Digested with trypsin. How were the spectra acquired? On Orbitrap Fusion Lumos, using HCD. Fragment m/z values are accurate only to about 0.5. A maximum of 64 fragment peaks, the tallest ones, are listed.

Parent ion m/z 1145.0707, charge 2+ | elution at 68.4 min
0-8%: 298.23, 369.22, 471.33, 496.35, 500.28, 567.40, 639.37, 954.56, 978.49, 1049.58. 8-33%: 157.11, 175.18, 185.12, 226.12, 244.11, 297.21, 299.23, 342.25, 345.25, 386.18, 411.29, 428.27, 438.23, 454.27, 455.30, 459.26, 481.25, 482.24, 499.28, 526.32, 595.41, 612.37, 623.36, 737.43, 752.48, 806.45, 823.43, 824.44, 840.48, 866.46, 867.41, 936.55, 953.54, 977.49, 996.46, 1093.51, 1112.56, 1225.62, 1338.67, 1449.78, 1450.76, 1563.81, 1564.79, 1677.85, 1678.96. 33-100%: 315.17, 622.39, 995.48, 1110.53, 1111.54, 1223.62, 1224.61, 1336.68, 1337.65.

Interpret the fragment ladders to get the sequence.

Precursor at m/z 1145.0707 and 2+, hence neutral mass 2288.127 Da.

From the C-terminus, the y series, with water plus one proton (19.018) as its origin:
y1 175.18: +156.16 = R
y3 345.25: +170.07 = a gap that fits A + V, or G + L/I (order open)
y4 459.26: +114.01 = N
y5 622.39: +163.13 = Y
y6 737.43: +115.04 = D
y7 866.46: +129.03 = E
y8 995.48: +129.02 = E
y9 1110.53: +115.05 = D
y10 1223.62: +113.09 = L/I
y11 1336.68: +113.06 = L/I
y12 1449.78: +113.10 = L/I
y13 1563.81: +114.03 = N
y14 1677.85: +114.04 = N
Subtract the last y ion from the whole peptide (MH+): 611.28 = an unresolved gap

b ions: N-terminus first, starting mass one proton (1.007):
b2 185.12: +184.11 = a gap that fits A + L/I, or P + S (order open)
b3 299.23: +114.11 = N
b4 428.27: +129.04 = E
b5 499.28: +71.01 = A
b6 612.37: +113.09 = L/I
b8 840.48: +228.11 = a gap that fits D + L/I, or E + V, or M + P, or N + N (order open)
b9 953.54: +113.06 = L/I

That gives <gap 184.11>NEALNNLLLDEEDYN<gap 170.07>R; these steps do not settle the rest. Leu and Ile weigh the same, so both are written L.

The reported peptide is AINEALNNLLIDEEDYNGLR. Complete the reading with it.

184.11: AI, 184.121 by calculation
170.07: GL, 170.106 by calculation
Its calculated mass is 2288.128 Da, and the precursor gives 2288.127.

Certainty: high
Annotated peaks:
- a2 or y1-H2O, 157.11
- y1, 175.18
- b2, 185.12
- b3, 299.23
- y3, 345.25
- b4-NH3, 411.29
- b4, 428.27
- y4, 459.26
- a5, 471.33
- b5-H2O, 481.25
- b5-NH3, 482.24
- b5, 499.28
- b5 iso1, 500.28
- b6-NH3, 595.41
- b6, 612.37
- y5, 622.39
- y5 iso1, 623.36
- y6, 737.43
- b8-NH3, 823.43
- b8-NH3 iso1, 824.44
- b8, 840.48
- y7, 866.46
- y7 iso1, 867.41
- b9-NH3, 936.55
- b9, 953.54
- b9 iso1, 954.56
- y8-H2O, 977.49
- y8, 995.48
- y8 iso1, 996.46
- b10-NH3, 1049.58
- y9-NH3, 1093.51
- y9, 1110.53
- y9 iso1, 1111.54
- y10, 1223.62
- y10 iso1, 1224.61
- y11, 1336.68
- y11 iso1, 1337.65
- y12, 1449.78
- y12 iso1, 1450.76
- y13, 1563.81
- y13 iso1, 1564.79
- y14, 1677.85
- y14 iso1, 1678.96